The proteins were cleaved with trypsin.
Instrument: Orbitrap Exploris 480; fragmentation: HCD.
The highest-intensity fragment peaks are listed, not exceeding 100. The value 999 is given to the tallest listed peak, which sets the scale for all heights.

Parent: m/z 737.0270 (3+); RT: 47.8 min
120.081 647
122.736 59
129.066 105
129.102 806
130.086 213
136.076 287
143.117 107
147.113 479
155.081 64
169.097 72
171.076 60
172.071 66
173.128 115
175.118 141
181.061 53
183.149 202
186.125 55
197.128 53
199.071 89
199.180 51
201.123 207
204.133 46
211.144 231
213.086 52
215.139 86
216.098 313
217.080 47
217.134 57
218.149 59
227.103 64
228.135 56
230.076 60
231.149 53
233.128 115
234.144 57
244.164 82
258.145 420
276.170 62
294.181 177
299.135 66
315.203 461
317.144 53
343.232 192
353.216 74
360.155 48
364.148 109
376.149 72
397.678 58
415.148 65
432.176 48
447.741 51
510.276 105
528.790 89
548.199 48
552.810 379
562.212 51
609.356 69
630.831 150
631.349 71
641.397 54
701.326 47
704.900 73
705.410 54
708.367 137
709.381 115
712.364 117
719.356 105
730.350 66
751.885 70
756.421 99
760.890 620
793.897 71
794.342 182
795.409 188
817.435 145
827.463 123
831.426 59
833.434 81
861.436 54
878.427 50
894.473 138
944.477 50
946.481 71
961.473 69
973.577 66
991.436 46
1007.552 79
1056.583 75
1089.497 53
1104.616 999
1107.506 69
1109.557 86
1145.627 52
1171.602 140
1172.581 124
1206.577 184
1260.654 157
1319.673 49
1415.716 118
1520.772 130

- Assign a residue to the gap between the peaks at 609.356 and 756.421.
  The interval measures 147.065 and matches phenylalanine (F), residue mass 147.068.

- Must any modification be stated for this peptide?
  Yes, list oxidation on M5.

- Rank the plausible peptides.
  KFEAM(+15.99)GNPFDGDKFTTLFK (near certain)

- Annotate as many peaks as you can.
  147.113 [y1] | 294.181 [y2] | 204.133 [y3^2] | 609.356 [y5] | 756.421 [y6] | 1056.583 [y9] | 528.790 [y9^2] | 1171.602 [y10] | 1415.716 [y12] | 708.367 [y12^2] | 793.897 [y14^2] | 276.170 [b2] | 794.342 [b7] | 397.678 [b7^2] | 129.102 [y1-H2O] | 130.086 [y1-NH3] | 730.350 [b7-CH4SO] | 1089.497 [b10-CH4SO] | 120.081 [Imm-F]
Likely interfering peptide: SLGIPLVGLDTHPR (2+, m/z 737.92): 175.118 [y1] | 201.123 [b2] | 258.145 [b3] | 510.276 [y4] | 795.409 [y7] | 894.473 [y8] | 1104.616 [y10]